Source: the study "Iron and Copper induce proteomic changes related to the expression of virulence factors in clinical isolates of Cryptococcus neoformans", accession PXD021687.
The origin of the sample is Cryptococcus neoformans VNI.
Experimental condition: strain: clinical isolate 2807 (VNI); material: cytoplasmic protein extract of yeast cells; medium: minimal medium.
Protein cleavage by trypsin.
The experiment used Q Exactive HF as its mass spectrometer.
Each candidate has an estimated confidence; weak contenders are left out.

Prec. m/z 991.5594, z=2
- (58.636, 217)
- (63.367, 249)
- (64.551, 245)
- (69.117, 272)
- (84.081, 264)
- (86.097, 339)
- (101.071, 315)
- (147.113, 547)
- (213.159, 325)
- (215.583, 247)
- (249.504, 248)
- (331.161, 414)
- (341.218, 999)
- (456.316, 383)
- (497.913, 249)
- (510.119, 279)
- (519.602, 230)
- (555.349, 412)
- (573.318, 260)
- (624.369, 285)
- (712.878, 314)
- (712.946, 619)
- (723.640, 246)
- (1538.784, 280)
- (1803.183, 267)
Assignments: 84.081 -> immonium K-NH3; 86.097 -> immonium L/I; 101.071 -> immonium Q; 147.113 -> y1; 213.159 -> b2; 341.218 -> b3; 456.316 -> y4; 555.349 -> b5; 624.369 -> b6-H2O
Shortlist:
1. LVQLTSAGANLALNC(cam)PVLK - strong
Modified residues: carbamidomethylation on C15; Chemical formula: C87H152N24O26S; Explained intensity: 45%; Bond coverage: 5 of 18; Protein's organism: Cryptococcus neoformans; Order taken from the database: L1-V2, L4-T5, S6-C15, P16-L18